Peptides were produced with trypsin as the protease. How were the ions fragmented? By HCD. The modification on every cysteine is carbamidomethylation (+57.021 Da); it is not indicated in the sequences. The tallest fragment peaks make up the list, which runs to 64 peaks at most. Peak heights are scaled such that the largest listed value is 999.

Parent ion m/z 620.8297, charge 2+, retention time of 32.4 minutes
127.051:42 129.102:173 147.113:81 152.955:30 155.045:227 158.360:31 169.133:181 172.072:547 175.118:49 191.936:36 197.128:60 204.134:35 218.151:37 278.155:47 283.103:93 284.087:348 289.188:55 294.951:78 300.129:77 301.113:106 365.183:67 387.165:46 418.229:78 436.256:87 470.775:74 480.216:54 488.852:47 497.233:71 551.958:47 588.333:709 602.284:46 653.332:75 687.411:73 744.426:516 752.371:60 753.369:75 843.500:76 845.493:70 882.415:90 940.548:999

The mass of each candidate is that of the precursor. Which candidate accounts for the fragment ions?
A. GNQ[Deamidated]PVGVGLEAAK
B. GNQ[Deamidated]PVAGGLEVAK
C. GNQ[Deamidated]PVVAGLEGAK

A fits best.

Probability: 0.98
Fragment ions: y1+ 147.11, y2+ 218.15, y3+ 289.19, y4+ 418.23, y6+ 588.33, y7+ 687.41, y8+ 744.43, y9+ 843.50, y10+ 940.55, y10++ 470.78, b2+ 172.07, b3+ 301.11, b5+ 497.23, b7+ 653.33, y1-H2O+ 129.10, b2-NH3+ 155.05, b3-H2O+ 283.10, b3-NH3+ 284.09, b5-NH3+ 480.22, PV-CO internal 169.13, PV internal 197.13